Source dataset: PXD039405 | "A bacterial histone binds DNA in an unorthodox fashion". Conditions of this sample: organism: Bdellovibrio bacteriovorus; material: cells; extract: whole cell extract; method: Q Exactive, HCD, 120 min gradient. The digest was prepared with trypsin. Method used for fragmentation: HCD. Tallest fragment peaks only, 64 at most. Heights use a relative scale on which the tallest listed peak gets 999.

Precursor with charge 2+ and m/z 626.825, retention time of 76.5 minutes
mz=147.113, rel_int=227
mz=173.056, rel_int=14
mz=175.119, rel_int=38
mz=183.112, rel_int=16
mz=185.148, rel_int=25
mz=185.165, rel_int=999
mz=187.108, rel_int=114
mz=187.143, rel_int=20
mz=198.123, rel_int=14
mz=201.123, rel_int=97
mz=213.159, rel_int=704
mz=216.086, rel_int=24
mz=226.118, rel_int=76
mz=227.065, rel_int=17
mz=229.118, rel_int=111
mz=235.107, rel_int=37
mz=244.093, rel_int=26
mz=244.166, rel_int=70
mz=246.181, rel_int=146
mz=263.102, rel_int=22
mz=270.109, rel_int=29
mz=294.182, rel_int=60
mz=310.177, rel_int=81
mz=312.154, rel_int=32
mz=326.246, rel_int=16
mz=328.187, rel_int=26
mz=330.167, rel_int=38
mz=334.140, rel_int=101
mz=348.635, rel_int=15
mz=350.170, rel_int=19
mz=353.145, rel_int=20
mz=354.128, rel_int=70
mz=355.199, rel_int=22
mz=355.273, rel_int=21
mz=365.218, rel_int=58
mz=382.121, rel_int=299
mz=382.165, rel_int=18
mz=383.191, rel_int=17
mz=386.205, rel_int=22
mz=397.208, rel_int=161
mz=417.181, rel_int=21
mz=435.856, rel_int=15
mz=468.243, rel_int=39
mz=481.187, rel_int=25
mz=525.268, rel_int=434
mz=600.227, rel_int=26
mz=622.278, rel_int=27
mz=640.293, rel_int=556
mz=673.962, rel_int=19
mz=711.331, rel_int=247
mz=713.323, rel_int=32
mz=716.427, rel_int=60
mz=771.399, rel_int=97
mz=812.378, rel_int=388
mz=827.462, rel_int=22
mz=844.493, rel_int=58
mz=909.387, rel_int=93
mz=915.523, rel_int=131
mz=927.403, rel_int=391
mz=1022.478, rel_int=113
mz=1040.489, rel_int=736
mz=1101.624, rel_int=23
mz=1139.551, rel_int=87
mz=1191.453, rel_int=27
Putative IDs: {"IVLDTAN(+0.98)GASYK": "confident"}
Mods: deamidation on N7; Formula: C55H89N13O20; Calculated monoisotopic mass: 1251.6347 Da; Share of listed intensity explained: 74%; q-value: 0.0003; Protein: Phosphoglucosamine mutase (glmM, Q6MLS4); Taxon: Bdellovibrio bacteriovorus
Explained peaks: 185.165: a2; 1040.489: y10; 213.159: b2; 640.293: y6; 525.268: y5; 927.403: y9; 812.378: y8; 711.331: y7; 147.113: y1; 397.208: y3; 1022.478: y10-H2O; 229.118: LD internal; 201.123: LD-CO internal; 909.387: y9-H2O; 1139.551: y11; 310.177: y2; 468.243: y4; 330.167: LDT internal; 312.154: LDT-H2O internal; 622.278: y6-H2O; 244.093: AN(+0.98)G internal; 328.187: VLD internal; 326.246: b3; 173.056: N(+0.98)G internal